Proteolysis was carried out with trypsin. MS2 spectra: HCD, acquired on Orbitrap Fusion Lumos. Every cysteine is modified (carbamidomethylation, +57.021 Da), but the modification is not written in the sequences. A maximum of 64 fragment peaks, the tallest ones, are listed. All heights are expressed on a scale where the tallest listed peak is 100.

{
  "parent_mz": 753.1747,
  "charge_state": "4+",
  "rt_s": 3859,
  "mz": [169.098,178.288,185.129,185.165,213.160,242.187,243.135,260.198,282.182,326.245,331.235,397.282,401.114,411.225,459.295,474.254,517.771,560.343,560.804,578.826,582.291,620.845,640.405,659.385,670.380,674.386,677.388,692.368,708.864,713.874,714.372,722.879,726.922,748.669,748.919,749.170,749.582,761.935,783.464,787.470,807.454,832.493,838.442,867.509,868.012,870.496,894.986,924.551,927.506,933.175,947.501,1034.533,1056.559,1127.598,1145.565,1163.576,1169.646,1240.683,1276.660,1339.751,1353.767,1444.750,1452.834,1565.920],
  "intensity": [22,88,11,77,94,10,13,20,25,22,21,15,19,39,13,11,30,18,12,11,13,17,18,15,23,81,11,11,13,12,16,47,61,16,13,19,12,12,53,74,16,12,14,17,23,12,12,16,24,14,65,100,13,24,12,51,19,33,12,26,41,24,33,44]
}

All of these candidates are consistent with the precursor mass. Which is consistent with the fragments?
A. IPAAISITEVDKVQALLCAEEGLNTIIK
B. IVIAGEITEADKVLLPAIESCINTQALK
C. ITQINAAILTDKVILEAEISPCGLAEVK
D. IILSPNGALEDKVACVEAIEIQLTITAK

Answer: B
Matched b and y ions by option: 2 for A, 28 for B, 0 for C and 0 for D.

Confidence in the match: 99%
Annotation:
m/z 260.20: y2 +LK
m/z 331.24: y3 +A
m/z 459.30: y4 +Q
m/z 560.34: y5 +T
m/z 674.39: y6 +N
m/z 787.47: y7 +I
m/z 947.50: y8 +C
m/z 474.25: y8++
m/z 1034.53: y9 +S
m/z 517.77: y9++
m/z 1163.58: y10 +E
m/z 582.29: y10++
m/z 1276.66: y11 +I
m/z 1444.75: y13 +PA
m/z 722.88: y13++
m/z 933.18: y26+++
m/z 213.16: b2 +IV
m/z 326.25: b3 +I
m/z 397.28: b4 +A
m/z 1240.68: b12
m/z 620.85: b12++
m/z 1339.75: b13 +V
m/z 670.38: b13++
m/z 1452.83: b14 +L
m/z 726.92: b14++
m/z 1565.92: b15 +L
m/z 783.46: b15++
m/z 867.51: b17++ +PA
m/z 242.19: y2-H2O
m/z 1145.57: y10-H2O
m/z 713.87: y13-H2O++
m/z 714.37: y13-NH3++
m/z 185.17: a2
m/z 748.67: p-H2O++++
m/z 748.92: p-NH3++++
m/z 169.10: int PA
m/z 185.13: int IA
m/z 243.14: int EI
m/z 282.18: int LPA
m/z 411.23: int PAIE
m/z 749.17: p-NH3++++ M+1
m/z 868.01: b17++ M+1